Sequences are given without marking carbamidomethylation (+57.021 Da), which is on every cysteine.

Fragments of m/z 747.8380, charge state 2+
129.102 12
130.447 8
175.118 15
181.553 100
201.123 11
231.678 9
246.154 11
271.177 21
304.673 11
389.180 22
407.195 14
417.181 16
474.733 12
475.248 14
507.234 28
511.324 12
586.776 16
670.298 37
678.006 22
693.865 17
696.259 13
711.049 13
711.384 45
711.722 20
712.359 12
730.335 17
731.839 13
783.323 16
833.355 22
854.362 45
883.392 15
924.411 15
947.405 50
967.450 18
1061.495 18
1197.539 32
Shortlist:
  ETGFINYYGM[Oxidation]QR (prob. 90%)
Modifications: oxidation on M10; Elemental formula: C66H95N17O21S; Monoisotopic mass: 1493.6609 Da; Bonds covered: 5 of 11; Protein's organism: Mus musculus
Ion assignments: {"y1": 175.118, "y6^2": 417.181, "y4": 507.234, "y5": 670.298, "y6": 833.355, "y7": 947.405}
Probably mixed in: AGGIETIANEYSDR (2+, m/z 748.36): y6 783.323, y7 854.362, y8 967.450, y10 1197.539

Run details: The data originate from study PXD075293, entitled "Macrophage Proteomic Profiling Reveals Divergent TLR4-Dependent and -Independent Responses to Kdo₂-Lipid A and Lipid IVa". Source species: Mus musculus. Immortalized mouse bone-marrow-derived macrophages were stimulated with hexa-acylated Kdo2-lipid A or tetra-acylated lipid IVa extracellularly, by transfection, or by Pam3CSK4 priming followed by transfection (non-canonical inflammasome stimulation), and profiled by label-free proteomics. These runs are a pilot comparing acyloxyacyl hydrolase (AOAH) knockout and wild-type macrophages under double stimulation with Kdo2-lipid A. Protease for the digest: trypsin. Recorded with HCD fragmentation (instrument: LTQ Orbitrap Elite).